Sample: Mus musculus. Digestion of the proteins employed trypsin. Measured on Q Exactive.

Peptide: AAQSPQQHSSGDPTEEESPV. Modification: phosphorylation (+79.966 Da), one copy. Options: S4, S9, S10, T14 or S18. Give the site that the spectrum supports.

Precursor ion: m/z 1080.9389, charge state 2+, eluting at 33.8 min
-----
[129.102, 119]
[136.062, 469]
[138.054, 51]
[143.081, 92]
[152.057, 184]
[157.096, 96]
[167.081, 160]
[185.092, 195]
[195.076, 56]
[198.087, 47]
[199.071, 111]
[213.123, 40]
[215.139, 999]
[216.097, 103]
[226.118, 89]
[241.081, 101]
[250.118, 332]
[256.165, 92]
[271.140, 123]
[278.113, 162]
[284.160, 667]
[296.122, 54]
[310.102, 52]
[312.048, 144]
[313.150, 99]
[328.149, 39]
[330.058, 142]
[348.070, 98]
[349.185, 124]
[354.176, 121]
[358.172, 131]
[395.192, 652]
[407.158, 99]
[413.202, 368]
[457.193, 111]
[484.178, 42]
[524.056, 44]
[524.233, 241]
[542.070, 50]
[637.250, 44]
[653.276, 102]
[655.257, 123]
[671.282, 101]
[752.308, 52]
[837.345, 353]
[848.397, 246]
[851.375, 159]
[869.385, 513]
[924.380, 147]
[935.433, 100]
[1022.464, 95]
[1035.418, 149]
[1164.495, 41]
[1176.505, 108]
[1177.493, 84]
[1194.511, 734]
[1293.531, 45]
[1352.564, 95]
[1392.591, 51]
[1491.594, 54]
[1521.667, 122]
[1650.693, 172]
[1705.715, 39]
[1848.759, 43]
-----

S18, not T14, is consistent with b15 at 1521.667 and b16 at 1650.693. For b12 at 1194.511, b15 at 1521.667 and b16 at 1650.693, S18 gives a match and placement on S10 gives none. Looking at b12 at 1194.511, b15 at 1521.667 and b16 at 1650.693, the match is with S18, not with S9. Modified at S18: AAQSPQQHSSGDPTEEES(ph)PV.

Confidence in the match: 99%
Matched peaks: b2 (143.081); SP-CO internal (157.096); SP-H2O internal (167.081); SP internal (185.092); QS-H2O internal (198.087); y2 (215.139); QS internal (216.097); PQ internal (226.118); b3 (271.140); y3-H3PO4 (284.160); QSP internal (313.150); PTE internal (328.149); PQQ internal (354.176); b4 (358.172); y4-H3PO4 (413.202); PTEE internal (457.193); y6-H3PO4 (671.282); b8 (848.397); y8-H3PO4 (869.385); b9 (935.433); b10 (1022.464); b12-H2O (1176.505); b12-NH3 (1177.493); b12 (1194.511); y13-H3PO4 (1352.564); b15 (1521.667); b16 (1650.693); y16-H3PO4 (1705.715); b18-H3PO4 (1848.759)